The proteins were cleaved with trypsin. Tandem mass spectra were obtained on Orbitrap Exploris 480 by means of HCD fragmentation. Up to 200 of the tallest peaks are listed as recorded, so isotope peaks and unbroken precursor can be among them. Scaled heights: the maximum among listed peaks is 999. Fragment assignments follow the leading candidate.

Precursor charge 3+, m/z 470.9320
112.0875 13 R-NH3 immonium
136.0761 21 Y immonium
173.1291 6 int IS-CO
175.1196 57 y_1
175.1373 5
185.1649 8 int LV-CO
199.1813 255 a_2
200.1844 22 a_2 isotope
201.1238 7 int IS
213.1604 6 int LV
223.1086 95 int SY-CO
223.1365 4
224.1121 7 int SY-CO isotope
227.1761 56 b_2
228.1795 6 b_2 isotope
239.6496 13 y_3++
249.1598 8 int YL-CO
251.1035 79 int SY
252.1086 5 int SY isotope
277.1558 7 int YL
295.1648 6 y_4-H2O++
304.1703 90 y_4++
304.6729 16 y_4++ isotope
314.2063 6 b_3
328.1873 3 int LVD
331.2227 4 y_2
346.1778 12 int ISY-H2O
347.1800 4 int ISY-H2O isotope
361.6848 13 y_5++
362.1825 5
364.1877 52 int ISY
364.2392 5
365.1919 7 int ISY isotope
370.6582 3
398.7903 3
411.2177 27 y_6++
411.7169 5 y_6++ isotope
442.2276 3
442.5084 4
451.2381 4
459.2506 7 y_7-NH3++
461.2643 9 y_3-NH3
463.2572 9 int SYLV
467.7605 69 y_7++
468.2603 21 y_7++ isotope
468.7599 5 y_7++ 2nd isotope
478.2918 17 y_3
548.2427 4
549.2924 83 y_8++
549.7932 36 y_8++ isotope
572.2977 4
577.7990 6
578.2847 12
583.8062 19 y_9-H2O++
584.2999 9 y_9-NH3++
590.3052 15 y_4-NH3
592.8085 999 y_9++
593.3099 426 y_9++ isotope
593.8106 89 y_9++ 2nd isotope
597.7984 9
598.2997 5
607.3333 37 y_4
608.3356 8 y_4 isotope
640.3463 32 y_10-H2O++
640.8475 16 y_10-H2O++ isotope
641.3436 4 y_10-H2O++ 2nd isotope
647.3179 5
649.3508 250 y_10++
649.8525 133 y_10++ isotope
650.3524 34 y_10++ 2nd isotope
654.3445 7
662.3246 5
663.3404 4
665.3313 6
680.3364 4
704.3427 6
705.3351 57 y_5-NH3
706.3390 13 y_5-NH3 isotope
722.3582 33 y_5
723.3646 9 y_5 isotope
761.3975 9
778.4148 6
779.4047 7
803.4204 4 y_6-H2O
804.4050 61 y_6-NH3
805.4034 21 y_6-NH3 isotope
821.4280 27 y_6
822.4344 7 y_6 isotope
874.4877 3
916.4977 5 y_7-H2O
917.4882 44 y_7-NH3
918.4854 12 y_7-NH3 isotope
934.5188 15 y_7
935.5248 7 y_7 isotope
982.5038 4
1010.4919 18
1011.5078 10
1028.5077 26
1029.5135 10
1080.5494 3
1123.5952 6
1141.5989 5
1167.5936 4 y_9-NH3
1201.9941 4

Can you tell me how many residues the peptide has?
It contains 11 residues.

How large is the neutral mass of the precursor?
Multiplying (m/z − 1.00728) by 3 gives a neutral mass of 1409.774 Da.

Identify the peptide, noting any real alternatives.
IISYLVDEFRR [confident]

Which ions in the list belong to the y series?
y1, y2, y3, y4, y5, y6, y7, y8, y9 and y10.

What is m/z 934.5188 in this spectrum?
m/z 934.5188 is labelled y_7, which refers to the last 7 residues (LVDEFRR), charge 1+.

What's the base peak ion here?
That peak, m/z 592.8085, is y_9++: the last 9 residues (SYLVDEFRR), charge 2+.

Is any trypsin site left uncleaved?
The count is 1, after R10.